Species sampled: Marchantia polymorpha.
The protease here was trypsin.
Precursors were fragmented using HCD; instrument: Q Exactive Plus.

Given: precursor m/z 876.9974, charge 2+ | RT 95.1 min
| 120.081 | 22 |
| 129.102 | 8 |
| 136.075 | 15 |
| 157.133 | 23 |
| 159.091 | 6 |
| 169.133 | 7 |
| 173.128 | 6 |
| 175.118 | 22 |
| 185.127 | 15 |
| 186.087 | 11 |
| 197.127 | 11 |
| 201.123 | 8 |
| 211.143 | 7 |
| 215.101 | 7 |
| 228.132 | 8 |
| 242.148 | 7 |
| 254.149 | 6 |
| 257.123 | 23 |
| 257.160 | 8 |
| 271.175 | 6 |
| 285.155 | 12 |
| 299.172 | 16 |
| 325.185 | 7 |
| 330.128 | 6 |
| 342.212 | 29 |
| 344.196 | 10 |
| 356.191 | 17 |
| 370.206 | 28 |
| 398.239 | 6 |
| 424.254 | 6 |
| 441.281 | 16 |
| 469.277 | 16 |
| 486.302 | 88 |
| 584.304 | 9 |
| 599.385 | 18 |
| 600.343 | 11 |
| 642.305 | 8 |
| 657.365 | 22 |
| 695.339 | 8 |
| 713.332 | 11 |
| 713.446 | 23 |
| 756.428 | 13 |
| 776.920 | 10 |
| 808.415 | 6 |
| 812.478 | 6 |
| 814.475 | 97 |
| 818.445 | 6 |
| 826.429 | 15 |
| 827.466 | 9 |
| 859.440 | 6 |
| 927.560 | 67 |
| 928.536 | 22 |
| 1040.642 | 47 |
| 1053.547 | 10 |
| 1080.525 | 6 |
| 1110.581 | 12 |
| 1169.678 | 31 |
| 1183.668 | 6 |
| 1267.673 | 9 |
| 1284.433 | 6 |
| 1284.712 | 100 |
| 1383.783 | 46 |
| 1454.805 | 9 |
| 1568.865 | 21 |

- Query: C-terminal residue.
  That is arginine (R).

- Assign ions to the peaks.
  y1 +R (175.118); y4 +PTL (486.302); y5 +L (599.385); y7 +TN (814.475); y8 +I (927.560); y9 +L (1040.642); y10 +E (1169.678); y11 +D (1284.712); y12 +V (1383.783); y13 +A (1454.805); y14²⁺ +G (756.428); y15 +G (1568.865); b2 +AL (185.127); b3 +G (242.148); b4 +G (299.172); b5 +A (370.206); b6 +V (469.277); b7 +D (584.304); b8 +E (713.332); b9 +L (826.429); b13 (1267.673); y2-NH3 (271.175); b8-H2O (695.339); b9-H2O (808.415); a2 (157.133); a5 (342.212); a6 (441.281); int. GGA (186.087); int. LP (211.143); int. VD (215.101); int. NL (228.132); int. GGAV (285.155); int. NLP (325.185)

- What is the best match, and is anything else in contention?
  {"ALGGAVDELITNLPTLR": 0.99}

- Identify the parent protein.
  SAC domain-containing protein (Mp_6g15950, A0AAF6BSJ2), residues 1545 to 1561; number of other genes with the same peptide: 1.

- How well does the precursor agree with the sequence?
  The calculated value is m/z 876.9964, and the resulting error is +1.2 ppm.

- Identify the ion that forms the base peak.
  The ion y11 gives the peak at m/z 1284.712; it corresponds to the last 11 residues (DELITNLPTLR), charge 1+.